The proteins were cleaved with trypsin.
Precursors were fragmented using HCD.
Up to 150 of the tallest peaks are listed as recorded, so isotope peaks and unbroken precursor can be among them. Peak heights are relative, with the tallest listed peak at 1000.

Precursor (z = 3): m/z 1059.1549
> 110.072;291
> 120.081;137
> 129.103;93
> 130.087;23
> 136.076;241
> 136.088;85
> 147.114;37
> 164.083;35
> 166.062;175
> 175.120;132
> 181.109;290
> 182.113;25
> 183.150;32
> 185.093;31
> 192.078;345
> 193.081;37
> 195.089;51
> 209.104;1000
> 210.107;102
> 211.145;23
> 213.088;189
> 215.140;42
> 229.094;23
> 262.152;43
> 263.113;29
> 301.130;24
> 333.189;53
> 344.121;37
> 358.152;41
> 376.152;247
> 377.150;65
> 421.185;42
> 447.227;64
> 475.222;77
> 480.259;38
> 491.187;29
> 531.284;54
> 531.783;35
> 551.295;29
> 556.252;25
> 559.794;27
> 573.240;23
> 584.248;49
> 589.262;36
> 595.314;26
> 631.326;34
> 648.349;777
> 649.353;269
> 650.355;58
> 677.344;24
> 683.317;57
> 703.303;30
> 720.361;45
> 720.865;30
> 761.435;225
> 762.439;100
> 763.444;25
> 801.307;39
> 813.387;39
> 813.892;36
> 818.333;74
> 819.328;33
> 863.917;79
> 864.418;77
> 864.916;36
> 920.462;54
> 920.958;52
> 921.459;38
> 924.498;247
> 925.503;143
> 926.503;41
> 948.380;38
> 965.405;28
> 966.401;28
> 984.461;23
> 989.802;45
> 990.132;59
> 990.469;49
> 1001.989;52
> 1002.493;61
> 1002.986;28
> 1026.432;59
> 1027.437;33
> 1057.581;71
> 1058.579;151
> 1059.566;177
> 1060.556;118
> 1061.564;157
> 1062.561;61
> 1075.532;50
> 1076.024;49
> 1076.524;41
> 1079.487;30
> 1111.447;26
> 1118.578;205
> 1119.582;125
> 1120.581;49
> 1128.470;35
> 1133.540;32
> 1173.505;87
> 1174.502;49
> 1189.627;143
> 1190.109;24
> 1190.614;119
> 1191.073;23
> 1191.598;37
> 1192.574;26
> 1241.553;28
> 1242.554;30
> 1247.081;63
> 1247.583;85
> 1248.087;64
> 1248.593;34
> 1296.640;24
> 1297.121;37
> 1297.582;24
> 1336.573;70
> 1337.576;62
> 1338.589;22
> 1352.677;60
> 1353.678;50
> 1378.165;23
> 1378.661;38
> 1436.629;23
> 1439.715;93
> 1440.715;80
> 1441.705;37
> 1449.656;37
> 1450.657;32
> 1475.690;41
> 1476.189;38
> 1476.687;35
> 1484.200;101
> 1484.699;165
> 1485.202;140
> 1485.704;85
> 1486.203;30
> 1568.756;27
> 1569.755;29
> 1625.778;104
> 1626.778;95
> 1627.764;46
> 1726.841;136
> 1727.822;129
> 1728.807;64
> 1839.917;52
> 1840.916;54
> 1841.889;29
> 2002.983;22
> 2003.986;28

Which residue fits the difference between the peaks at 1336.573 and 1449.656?
They sit 113.083 apart, and that matches leucine or isoleucine (L/I) (residue mass 113.084).

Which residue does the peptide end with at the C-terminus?
Arginine [R].

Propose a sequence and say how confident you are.
AHPDYVNNDFYITGESYAGHYIPAFASR (confidence 99%)

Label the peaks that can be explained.
175.120 [y1], 262.152 [y2], 333.189 [y3], 480.259 [y4], 551.295 [y5], 648.349 [y6], 761.435 [y7], 924.498 [y8], 1061.564 [y9], 531.284 [y9++], 1118.578 [y10], 559.794 [y10++], 1189.627 [y11], 595.314 [y11++], 1352.677 [y12], 1439.715 [y13], 720.361 [y13++], 1568.756 [y14], 1625.778 [y15], 813.387 [y15++], 1726.841 [y16], 863.917 [y16++], 1839.917 [y17], 920.462 [y17++], 2002.983 [y18], 1001.989 [y18++], 1075.532 [y19++], 1247.081 [y22++], 1378.165 [y24++], 1484.200 [y26++], 989.802 [y26+++], 209.104 [b2], 421.185 [b4], 584.248 [b5], 683.317 [b6], 1026.432 [b9], 1173.505 [b10], 1336.573 [b11], 1449.656 [b12], 631.326 [y6-NH3], 1475.690 [y26-NH3++], 181.109 [a2], 556.252 [a5], 183.150 [internal IP-CO], 185.093 [internal PD-CO], 195.089 [internal GH], 211.145 [internal IP], 213.088 [internal PD], 215.140 [internal IT], 229.094 [internal NN], 301.130 [internal HY], 344.121 [internal NND], 358.152 [internal GHY], 376.152 [internal PDY], 377.150 [internal NDF], 475.222 [internal PDYV], 491.187 [internal NNDF], 589.262 [internal PDYVN], 703.303 [internal PDYVNN], 110.072 [Imm-H], 120.081 [Imm-F], 136.076 [Imm-Y], 182.113 [a2 13C], 210.107 [b2 13C], 531.783 [y9++ 13C], 649.353 [y6 13C], 650.355 [y6 13C2], 720.865 [y13++ 13C], 762.439 [y7 13C], 763.444 [y7 13C2], 813.892 [y15++ 13C], 864.418 [y16++ 13C], 864.916 [y16++ 13C2], 920.958 [y17++ 13C], 921.459 [y17++ 13C2], 925.503 [y8 13C], 926.503 [y8 13C2], 990.132 [y26+++ 13C], 990.469 [y26+++ 13C2], 1002.493 [y18++ 13C], 1027.437 [b9 13C], 1062.561 [y9 13C], 1119.582 [y10 13C], 1120.581 [y10 13C2], 1174.502 [b10 13C], 1247.583 [y22++ 13C], 1248.087 [y22++ 13C2], 1248.593 [y22++ 13C3], 1337.576 [b11 13C], 1338.589 [b11 13C2], 1353.678 [y12 13C], 1378.661 [y24++ 13C], 1440.715 [y13 13C], 1450.657 [b12 13C], 1476.189 [y26-NH3++ 13C], 1476.687 [y26-NH3++ 13C2], 1484.699 [y26++ 13C], 1485.202 [y26++ 13C2], 1485.704 [y26++ 13C3], 1569.755 [y14 13C], 1626.778 [y15 13C], 1840.916 [y17 13C], 2003.986 [y18 13C]